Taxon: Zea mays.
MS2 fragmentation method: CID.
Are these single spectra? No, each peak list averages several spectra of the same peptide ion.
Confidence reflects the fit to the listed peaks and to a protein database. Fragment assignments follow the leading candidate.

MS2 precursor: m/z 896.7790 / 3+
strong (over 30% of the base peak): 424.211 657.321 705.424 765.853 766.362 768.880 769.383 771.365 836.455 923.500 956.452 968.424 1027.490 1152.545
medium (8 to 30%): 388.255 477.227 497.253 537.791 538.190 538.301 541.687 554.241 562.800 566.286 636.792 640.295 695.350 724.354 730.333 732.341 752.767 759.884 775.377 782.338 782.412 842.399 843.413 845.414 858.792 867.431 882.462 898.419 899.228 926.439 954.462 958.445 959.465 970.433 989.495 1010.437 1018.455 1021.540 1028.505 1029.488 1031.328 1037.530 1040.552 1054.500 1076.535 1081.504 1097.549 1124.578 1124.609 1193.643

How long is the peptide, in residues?
Number of residues: 25.

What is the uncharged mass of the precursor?
Mass (neutral) 2687.315 Da, computed as (m/z − 1.00728) × 3.

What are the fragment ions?
m/z 388.255: y3 +LQK
m/z 705.424: y6 +GLF
m/z 836.455: y7 +M
m/z 923.500: y8 +S
m/z 1037.530: y9 +N
m/z 1124.578: y10 +S
m/z 562.800: y10^2+
m/z 768.880: y14^2+
m/z 1097.549: y21^2+
m/z 424.211: b3 +LFY
m/z 566.286: b5 +AA
m/z 724.354: b7 +GT
m/z 968.424: b9 +ED
m/z 1081.504: b10 +L
m/z 1152.545: b11 +A
m/z 759.884: y14-H2O^2+
m/z 477.227: b4-H2O
m/z 538.301: a5
m/z 769.383: y14^2+ M+1

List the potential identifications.
LFYAAGTEDLAPDSLSNSMGLFLQK [99%]

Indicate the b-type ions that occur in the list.
b3, b5, b7, b9, b10 and b11.

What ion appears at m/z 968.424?
Peak m/z 968.424 -> b9: the first 9 residues (LFYAAGTED), charge 1+.